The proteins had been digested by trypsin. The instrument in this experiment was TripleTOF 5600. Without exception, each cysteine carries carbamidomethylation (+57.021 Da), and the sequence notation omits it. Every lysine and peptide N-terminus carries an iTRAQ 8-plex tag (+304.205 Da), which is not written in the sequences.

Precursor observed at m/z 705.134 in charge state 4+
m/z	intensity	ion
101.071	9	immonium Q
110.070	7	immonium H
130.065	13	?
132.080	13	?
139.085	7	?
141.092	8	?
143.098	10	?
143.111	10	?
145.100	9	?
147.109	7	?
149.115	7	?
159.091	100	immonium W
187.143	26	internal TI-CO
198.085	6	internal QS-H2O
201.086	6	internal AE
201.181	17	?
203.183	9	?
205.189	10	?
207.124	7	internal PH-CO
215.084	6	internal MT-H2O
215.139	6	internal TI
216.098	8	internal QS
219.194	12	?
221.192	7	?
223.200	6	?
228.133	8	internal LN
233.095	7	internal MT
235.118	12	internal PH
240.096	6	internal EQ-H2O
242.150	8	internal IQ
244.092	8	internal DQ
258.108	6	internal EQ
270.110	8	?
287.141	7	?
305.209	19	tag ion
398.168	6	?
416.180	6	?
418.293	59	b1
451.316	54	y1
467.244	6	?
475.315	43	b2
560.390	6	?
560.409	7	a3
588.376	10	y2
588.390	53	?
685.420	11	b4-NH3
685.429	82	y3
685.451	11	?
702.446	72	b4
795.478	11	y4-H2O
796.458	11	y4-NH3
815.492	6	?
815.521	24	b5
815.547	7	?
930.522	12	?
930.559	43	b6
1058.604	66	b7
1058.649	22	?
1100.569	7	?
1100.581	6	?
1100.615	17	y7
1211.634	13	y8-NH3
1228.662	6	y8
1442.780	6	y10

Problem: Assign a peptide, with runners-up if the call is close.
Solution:
- LGLNLDQWMTIQSAEQPHK | 99%